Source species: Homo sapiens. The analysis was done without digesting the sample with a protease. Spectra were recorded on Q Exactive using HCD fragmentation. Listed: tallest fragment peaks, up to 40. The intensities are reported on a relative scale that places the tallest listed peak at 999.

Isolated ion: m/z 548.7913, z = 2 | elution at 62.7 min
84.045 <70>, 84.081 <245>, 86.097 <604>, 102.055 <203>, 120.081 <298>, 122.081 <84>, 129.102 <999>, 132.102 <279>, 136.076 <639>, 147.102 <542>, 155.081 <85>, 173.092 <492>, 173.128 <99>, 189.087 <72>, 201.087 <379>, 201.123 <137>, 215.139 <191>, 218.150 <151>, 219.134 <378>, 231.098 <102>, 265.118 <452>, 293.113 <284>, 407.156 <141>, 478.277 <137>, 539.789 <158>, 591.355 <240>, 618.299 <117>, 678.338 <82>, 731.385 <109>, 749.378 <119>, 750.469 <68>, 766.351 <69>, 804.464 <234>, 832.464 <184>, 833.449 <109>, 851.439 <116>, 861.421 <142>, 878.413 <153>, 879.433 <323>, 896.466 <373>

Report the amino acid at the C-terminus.
L/I = leucine or isoleucine.

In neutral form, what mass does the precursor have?
The calculation (m/z − 1.00728) × 2 returns 1095.568 Da.

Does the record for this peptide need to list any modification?
Yes: oxidation on M8.

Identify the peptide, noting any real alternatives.
YENVIKAM[Oxidation]L
Certainty: 0.99
Alternative assignments: none in contention

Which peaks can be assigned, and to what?
84.05 [imm. E-H2O]; 84.08 [imm. K-NH3]; 86.10 [imm. L/I]; 102.06 [imm. E]; 132.10 [y1]; 136.08 [imm. Y]; 215.14 [y2-CH4SO]; 265.12 [a2]; 293.11 [b2]; 407.16 [b3]; 539.79 [precursor-H2O++]; 591.36 [y5]; 804.46 [y7]

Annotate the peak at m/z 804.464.
The signal at m/z 804.464 is annotated y7: the last 7 residues (NVIKAML), charge 1+.

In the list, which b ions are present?
b2 and b3.